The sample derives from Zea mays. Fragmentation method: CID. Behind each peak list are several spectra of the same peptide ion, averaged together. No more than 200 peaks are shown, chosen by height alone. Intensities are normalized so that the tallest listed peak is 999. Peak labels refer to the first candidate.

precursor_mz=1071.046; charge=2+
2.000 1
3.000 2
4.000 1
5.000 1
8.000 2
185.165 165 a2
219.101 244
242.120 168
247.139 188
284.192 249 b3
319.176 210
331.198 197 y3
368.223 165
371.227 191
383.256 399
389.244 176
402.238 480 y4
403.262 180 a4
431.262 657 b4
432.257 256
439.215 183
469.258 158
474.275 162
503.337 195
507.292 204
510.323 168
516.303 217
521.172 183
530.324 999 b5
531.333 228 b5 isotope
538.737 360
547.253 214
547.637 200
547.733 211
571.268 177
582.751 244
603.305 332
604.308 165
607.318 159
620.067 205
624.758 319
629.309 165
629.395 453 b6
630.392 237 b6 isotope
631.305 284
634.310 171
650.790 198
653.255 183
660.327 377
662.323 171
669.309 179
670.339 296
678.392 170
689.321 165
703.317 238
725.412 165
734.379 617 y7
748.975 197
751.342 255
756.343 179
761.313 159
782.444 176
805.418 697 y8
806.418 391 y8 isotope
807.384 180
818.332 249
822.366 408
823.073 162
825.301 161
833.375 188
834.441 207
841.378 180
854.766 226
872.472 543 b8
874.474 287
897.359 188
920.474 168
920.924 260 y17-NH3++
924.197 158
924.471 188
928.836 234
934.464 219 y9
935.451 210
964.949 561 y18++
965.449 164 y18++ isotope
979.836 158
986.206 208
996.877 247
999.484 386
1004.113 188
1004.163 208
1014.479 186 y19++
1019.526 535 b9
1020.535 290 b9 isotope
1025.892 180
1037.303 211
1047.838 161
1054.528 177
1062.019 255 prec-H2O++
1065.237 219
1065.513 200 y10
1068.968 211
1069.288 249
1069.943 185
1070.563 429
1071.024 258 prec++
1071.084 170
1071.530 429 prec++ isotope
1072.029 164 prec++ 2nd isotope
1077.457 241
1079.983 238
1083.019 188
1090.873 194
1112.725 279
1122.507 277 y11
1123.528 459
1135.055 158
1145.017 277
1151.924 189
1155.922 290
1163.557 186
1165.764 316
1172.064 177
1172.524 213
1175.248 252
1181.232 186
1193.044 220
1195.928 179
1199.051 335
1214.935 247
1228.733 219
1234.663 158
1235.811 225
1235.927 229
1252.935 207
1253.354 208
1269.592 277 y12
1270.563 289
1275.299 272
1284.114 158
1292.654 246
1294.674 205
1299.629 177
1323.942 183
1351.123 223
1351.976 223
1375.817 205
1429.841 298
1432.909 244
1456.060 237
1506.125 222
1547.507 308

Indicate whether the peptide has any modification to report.
No, there is none to report.

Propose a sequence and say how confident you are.
LVAFVVDQFGMEAFNAAGVR
Est. probability: 99%